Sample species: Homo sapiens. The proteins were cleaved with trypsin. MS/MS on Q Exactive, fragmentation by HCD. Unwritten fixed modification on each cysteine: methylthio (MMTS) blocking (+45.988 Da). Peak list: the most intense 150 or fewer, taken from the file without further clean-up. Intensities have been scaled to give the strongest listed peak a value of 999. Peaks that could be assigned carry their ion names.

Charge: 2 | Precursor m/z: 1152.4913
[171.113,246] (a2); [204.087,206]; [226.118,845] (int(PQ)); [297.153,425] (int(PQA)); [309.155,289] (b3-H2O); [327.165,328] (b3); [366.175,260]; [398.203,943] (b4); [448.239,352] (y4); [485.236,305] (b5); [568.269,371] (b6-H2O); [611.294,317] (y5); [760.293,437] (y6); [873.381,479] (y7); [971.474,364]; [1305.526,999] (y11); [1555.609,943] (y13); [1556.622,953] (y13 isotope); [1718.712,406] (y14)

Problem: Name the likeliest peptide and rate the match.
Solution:
1. TPQASTYSYETSDLCYTAEK (secure, 99%)

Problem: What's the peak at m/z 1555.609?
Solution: The peak at m/z 1555.609 is the ion y13, which here means the last 13 residues (SYETSDLCYTAEK), charge 1+.